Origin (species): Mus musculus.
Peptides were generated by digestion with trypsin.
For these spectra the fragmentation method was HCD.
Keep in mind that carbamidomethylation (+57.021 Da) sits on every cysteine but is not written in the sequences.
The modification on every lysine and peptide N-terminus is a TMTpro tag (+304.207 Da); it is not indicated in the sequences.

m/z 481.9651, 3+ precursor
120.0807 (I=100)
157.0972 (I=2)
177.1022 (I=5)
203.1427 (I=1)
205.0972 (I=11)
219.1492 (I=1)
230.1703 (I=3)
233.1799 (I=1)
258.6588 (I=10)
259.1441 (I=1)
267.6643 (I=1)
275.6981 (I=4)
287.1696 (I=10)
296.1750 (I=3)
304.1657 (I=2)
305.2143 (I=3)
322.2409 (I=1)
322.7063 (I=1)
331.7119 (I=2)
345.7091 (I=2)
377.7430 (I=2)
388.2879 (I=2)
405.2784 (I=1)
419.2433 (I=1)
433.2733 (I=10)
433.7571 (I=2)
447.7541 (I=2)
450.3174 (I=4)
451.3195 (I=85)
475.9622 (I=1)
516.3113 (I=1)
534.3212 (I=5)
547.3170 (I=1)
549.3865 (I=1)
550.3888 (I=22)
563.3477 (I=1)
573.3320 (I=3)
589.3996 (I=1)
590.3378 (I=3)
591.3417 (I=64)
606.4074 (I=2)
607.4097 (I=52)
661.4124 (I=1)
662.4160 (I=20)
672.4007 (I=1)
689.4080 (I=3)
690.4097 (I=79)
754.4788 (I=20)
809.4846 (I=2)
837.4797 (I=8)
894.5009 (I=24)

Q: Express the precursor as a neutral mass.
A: 1442.873 Da, obtained as 3 × (m/z − 1.00728).

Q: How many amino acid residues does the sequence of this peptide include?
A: Length: 8 residues.

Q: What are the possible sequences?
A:
* QTGVFGVK (99%)

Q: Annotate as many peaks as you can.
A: 451.32 y1, 550.39 y2, 275.70 y2²⁺, 607.41 y3, 754.48 y4, 377.74 y4²⁺, 433.27 b1, 534.32 b2, 591.34 b3, 690.41 b4, 837.48 b5, 894.50 b6, 589.40 y3-H2O, 516.31 b2-H2O, 573.33 b3-H2O, 672.40 b4-H2O, 405.28 a1, 563.35 a3, 662.42 a4, 809.48 a5, 475.96 p-H2O³⁺, 157.10 internal GV, 177.10 internal FG-CO, 205.10 internal FG, 304.17 internal GVF, 120.08 F immonium, 305.21 cleaved tag

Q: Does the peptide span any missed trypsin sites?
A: The peptide contains none.